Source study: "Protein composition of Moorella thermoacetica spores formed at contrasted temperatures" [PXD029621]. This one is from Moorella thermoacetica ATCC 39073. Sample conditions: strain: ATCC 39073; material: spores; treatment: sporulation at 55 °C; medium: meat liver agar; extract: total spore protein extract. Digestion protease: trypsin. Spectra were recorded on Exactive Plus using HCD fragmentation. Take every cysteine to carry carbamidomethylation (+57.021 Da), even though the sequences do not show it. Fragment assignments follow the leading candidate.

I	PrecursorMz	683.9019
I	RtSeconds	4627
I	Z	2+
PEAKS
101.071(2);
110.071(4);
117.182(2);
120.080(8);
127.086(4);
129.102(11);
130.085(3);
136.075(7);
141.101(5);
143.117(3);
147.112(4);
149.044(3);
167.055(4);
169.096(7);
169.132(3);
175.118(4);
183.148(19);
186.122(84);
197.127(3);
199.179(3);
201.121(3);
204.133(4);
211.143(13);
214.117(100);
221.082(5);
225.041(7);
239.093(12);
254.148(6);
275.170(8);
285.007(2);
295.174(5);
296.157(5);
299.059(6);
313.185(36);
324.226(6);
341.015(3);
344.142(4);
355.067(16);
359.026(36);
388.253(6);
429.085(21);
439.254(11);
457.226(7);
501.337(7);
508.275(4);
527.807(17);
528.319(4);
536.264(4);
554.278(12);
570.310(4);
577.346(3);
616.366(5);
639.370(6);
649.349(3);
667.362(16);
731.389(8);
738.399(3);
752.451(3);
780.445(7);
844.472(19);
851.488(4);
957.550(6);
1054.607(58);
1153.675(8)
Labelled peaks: {"147.11": "y(1)", "204.13": "y(2)", "275.17": "y(3)", "388.25": "y(4)", "501.34": "y(5)", "616.37": "y(6)", "731.39": "y(7)", "844.47": "y(8)", "957.55": "y(9)", "1054.61": "y(10)", "527.81": "y(10)^2", "1153.68": "y(11)", "577.35": "y(11)^2", "214.12": "b(2)", "313.19": "b(3)", "129.10": "y(1)-18", "130.09": "y(1)-17", "295.17": "b(3)-18", "296.16": "b(3)-17", "186.12": "a(2)", "169.13": "int. VP-28", "183.15": "int. PI-28", "197.13": "int. VP", "211.14": "int. PI", "324.23": "int. PIL", "344.14": "int. LDD", "439.25": "int. PILD", "457.23": "int. ILDD", "554.28": "int. PILDD", "667.36": "int. PILDDL"}
Putative peptide: NVVPILDDLIAGK
Match confidence: secure, 99%
Modifications: none; Molecular formula: C62H107N15O19; Theoretical neutral mass: 1365.7868 Da; Mass error: +1.8 ppm; Taxon: Moorella thermoacetica; Observed mass: 1365.789 Da